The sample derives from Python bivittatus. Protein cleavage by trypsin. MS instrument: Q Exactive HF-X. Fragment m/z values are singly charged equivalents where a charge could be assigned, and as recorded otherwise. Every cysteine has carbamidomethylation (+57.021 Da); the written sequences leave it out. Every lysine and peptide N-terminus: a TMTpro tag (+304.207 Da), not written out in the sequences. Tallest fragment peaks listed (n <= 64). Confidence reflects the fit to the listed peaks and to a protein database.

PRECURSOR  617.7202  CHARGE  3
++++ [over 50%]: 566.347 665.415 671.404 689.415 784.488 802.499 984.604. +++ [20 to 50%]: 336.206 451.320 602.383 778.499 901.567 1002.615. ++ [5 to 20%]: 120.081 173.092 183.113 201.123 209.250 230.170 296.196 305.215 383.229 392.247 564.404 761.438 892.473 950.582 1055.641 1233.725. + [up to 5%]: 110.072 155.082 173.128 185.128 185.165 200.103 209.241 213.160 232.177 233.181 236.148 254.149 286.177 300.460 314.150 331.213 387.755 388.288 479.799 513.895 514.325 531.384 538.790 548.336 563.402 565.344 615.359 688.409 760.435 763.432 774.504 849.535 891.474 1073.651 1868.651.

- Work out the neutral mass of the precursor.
  The neutral mass is 1850.139 Da, from (m/z − 1.00728) × 3.

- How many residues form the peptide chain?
  Length: 12 residues.

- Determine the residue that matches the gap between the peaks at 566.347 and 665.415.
  Between the peaks lies a gap of 99.068, matching valine (V), for which the residue mass is 99.068.

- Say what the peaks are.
  155.082 internal TA-H2O | 173.092 internal TA | 173.128 internal LS-CO | 183.113 internal LS-H2O | 185.128 internal AL | 185.165 internal IV-CO | 201.123 internal LS | 213.160 internal IV | 286.177 internal TAL | 305.215 tag ion | 392.247 b1 | 451.320 y1 | 548.336 y2-H2O | 566.347 y2 | 602.383 b3 | 665.415 y3 | 671.404 b4-H2O | 689.415 b4 | 774.504 a5 | 778.499 y4 | 784.488 b5-H2O | 802.499 b5 | 849.535 y5 | 901.567 b6 | 950.582 y6 | 984.604 b7-H2O | 1002.615 b7 | 1055.641 b8-H2O | 1073.651 b8

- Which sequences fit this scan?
  SPLSIVTALVDK (confidence 0.99)

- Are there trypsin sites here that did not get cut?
  It has none.